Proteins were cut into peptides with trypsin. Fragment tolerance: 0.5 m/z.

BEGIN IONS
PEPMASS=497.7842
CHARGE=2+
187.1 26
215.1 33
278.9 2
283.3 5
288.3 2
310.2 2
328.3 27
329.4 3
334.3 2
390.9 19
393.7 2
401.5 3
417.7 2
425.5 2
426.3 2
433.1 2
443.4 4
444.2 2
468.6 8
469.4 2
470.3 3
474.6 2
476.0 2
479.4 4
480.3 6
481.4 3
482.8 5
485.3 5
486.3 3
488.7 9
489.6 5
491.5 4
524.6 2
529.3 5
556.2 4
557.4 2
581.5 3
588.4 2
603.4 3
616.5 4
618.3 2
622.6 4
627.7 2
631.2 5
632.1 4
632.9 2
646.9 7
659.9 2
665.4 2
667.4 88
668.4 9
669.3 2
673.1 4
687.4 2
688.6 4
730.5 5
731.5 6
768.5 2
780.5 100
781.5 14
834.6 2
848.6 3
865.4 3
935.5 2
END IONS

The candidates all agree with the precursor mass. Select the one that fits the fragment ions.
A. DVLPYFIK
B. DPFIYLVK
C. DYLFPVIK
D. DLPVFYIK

Best fit: A
How many b and y ions does each candidate match? 9 for A, 1 for B, 3 for C and 3 for D.

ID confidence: 98%
Labelled peaks: {"667.4": "y5", "780.5": "y6", "390.9": "y6^2", "215.1": "b2", "328.3": "b3", "848.6": "b7", "187.1": "a2", "488.7": "parent-H2O^2", "668.4": "y5 M+1", "781.5": "y6 M+1"}